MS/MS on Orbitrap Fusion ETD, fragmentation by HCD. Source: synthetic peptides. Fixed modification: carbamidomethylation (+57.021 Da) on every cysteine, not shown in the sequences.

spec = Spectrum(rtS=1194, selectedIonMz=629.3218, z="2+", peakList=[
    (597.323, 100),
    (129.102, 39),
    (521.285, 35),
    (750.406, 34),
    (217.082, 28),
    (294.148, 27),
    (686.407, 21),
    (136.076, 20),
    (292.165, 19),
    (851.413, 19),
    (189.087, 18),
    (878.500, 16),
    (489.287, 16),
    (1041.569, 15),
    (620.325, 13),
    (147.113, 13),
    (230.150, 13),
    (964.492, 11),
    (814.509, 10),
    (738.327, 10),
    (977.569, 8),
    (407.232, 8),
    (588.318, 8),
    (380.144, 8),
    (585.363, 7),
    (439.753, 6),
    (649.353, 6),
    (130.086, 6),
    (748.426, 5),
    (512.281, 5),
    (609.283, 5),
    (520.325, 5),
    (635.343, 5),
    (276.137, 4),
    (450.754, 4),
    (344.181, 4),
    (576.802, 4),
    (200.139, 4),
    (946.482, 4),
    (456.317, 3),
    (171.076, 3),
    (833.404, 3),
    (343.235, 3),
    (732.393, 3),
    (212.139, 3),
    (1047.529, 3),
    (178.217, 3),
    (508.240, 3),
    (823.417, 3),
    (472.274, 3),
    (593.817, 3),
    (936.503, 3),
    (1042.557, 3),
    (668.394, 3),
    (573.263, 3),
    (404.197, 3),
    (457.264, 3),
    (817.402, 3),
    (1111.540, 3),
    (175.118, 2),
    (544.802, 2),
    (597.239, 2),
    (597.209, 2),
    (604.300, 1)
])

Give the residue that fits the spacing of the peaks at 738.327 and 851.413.
The peaks are 113.086 apart, matching leucine or isoleucine (L/I) with residue mass 113.084.

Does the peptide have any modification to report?
Yes. Modification(s): oxidation on M9.

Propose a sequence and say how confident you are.
SEYKTEIIM(+15.99)K, probability 99%

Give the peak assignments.
597.323 [p-CH4SO++], 129.102 [y1-H2O], 521.285 [y8++], 750.406 [y6], 217.082 [b2], 294.148 [y2], 686.407 [y6-CH4SO], 136.076 [imm Y], 292.165 [int(YK)], 851.413 [b7], 189.087 [a2], 878.500 [y7], 489.287 [y8-CH4SO++], 1041.569 [y8], 147.113 [y1], 230.150 [y2-CH4SO], 964.492 [b8], 814.509 [y7-CH4SO], 738.327 [b6], 977.569 [y8-CH4SO], 407.232 [y3], 380.144 [b3], 585.363 [y5-CH4SO], 439.753 [y7++], 649.353 [y5], 130.086 [y1-NH3], 512.281 [y8-H2O++], 609.283 [b5], 276.137 [y2-H2O], 344.181 [int(TEI)], 576.802 [y9-H2O++], 946.482 [b8-H2O], 456.317 [y4-CH4SO], 833.404 [b7-H2O], 343.235 [y3-CH4SO], 732.393 [y6-H2O], 1047.529 [b9-CH4SO], 508.240 [b4], 823.417 [a7], 472.274 [int(KTEI)], 936.503 [a8], 1042.557 [y8 iso1], 457.264 [int(TEII)], 1111.540 [b9]